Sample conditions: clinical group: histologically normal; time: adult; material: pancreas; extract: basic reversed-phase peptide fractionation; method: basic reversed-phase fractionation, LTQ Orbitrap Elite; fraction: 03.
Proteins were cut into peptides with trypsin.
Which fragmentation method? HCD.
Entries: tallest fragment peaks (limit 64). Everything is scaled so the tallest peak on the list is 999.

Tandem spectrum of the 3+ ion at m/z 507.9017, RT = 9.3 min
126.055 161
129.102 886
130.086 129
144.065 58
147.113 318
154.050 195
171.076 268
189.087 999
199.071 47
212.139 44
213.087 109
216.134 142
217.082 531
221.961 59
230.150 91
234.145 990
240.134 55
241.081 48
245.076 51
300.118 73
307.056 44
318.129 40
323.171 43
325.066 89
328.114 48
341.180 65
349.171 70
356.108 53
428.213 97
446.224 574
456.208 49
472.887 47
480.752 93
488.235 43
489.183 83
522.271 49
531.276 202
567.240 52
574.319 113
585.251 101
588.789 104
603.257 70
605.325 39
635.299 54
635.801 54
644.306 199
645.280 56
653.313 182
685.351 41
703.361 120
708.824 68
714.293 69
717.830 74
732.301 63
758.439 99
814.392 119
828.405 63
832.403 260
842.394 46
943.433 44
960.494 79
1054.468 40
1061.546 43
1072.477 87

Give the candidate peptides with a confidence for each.
SEEN(deam)TKEEKPDSK
Match probability: 99%

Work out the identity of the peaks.
147.113: y1 | 234.145: y2 | 349.171: y3 | 446.224: y4 | 574.319: y5 | 703.361: y6 | 832.403: y7 | 960.494: y8 | 480.752: y8 2+ | 1061.546: y9 | 531.276: y9 2+ | 588.789: y10 2+ | 653.313: y11 2+ | 717.830: y12 2+ | 217.082: b2 | 129.102: y1-H2O | 130.086: y1-NH3 | 216.134: y2-H2O | 428.213: y4-H2O | 685.351: y6-H2O | 814.392: y7-H2O | 522.271: y9-H2O 2+ | 644.306: y11-H2O 2+ | 708.824: y12-H2O 2+ | 199.071: b2-H2O | 328.114: b3-H2O | 189.087: a2 | 318.129: a3 | 212.139: TK-H2O internal | 213.087: PD internal | 230.150: TK internal | 245.076: EN(deam) internal | 300.118: PDS internal | 341.180: KPD internal | 488.235: TKEE internal

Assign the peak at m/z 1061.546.
What appears at m/z 1061.546 is y9, namely the last 9 residues (TKEEKPDSK), charge 1+.

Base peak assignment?
m/z 189.087, ion a2, the first 2 residues (SE), charge 1+, minus CO.